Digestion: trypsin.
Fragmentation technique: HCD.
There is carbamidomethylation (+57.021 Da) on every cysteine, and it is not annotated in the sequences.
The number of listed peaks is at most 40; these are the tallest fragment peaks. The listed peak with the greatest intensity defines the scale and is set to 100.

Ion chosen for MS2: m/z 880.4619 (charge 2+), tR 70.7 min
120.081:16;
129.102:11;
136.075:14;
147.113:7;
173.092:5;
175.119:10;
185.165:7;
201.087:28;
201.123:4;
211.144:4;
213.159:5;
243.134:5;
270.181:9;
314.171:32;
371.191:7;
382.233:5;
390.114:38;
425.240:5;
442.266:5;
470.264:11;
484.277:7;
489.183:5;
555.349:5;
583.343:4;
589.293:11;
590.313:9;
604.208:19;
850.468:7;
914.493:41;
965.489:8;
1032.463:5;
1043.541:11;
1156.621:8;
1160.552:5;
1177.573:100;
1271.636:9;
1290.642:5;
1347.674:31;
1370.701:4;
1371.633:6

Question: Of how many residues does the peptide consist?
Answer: 16 residues in total.

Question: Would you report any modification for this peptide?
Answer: No.

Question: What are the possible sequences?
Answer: AELVGLPDDFINSLEK, very high, 99%

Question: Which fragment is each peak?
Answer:
- 120.081: immonium F
- 129.102: y(1)-H2O
- 147.113: y(1)
- 173.092: a(2)
- 185.165: int. LV-CO
- 201.087: b(2)
- 201.123: int. SL
- 211.144: int. LP
- 213.159: int. LV
- 243.134: int. EL
- 270.181: int. LVG
- 314.171: b(3)
- 442.266: a(5)
- 470.264: b(5)
- 555.349: a(6)
- 583.343: b(6)
- 589.293: y(10)²⁺
- 590.313: y(5)
- 850.468: y(7)
- 965.489: y(8)
- 1160.552: y(10)-NH3
- 1177.573: y(10)
- 1290.642: y(11)
- 1347.674: y(12)